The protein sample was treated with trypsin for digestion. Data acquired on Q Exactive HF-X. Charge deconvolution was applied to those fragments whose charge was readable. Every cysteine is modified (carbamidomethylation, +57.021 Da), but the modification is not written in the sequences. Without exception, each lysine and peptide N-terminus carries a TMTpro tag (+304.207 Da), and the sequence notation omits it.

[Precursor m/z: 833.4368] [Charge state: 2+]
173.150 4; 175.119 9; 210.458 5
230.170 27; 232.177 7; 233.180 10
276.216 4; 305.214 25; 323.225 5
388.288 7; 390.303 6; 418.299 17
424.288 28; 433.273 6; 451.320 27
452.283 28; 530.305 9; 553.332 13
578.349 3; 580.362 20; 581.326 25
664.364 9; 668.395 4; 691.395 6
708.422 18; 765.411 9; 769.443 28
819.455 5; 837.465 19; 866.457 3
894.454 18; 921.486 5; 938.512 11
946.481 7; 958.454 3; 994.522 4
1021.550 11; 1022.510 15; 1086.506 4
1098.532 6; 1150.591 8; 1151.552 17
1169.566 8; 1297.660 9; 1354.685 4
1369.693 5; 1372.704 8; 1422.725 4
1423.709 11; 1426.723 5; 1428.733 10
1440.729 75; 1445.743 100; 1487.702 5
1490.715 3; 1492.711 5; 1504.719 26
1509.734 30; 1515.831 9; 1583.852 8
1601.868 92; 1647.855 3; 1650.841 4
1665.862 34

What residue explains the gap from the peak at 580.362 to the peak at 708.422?
The gap amounts to 128.060; the matching residue is glutamine (Q) at residue mass 128.059.

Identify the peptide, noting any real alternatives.
FEM(+15.99)TEQEK (prob. 99%)

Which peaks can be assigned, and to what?
305.214 is cleaved tag; 424.288 is a1; 451.320 is y1; 452.283 is b1; 553.332 is a2; 580.362 is y2; 581.326 is b2; 664.364 is b3-CH4SO; 691.395 is y3-NH3; 708.422 is y3; 765.411 is b4-CH4SO; 819.455 is y4-H2O; 837.465 is y4; 894.454 is b5-CH4SO; 921.486 is y5-NH3; 938.512 is y5; 958.454 is b5; 1021.550 is y6-CH4SO; 1022.510 is b6-CH4SO; 1086.506 is b6; 1150.591 is y7-CH4SO; 1151.552 is b7-CH4SO; 1665.862 is prec

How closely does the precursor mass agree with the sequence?
The m/z calculates to 833.4361, so the error is +0.8 ppm.

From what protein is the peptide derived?
Sarcolemmal membrane-associated protein (SLMAP, Q14BN4), residues 768 to 775.

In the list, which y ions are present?
y1, y2, y3, y4 and y5.